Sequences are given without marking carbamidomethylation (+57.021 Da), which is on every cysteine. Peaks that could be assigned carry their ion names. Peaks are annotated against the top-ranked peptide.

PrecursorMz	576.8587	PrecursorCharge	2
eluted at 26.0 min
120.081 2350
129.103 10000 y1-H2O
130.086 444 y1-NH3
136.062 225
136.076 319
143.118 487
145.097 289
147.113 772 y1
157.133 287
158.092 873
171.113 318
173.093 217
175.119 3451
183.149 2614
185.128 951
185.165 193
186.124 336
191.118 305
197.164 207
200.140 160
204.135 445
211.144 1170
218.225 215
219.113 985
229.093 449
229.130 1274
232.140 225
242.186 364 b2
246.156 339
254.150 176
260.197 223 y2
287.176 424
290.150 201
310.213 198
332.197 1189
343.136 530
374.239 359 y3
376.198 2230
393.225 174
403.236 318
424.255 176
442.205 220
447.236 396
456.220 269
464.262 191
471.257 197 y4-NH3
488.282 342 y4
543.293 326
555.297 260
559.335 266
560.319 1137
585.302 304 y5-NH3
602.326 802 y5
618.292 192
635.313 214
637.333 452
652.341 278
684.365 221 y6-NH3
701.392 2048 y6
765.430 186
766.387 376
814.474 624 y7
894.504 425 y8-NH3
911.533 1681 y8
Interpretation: IKPIVNNNLK
Est. probability: 99%
Share of listed intensity explained: 39%; Species: Proteus mirabilis; Order not fixed by the main ion series: I1-K2

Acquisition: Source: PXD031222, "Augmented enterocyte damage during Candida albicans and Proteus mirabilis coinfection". Organisms in this study: Candida albicans and Proteus mirabilis HI4320. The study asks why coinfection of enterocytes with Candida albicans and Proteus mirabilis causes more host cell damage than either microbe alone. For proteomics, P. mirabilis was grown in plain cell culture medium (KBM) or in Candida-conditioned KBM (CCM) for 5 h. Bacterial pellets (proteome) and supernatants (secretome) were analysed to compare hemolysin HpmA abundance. Sample details: strain: HI4320; medium: KBM cell culture medium; treatment: none (unconditioned medium); time: 5 h. The sample was digested using trypsin. Instrument used: Q Exactive HF.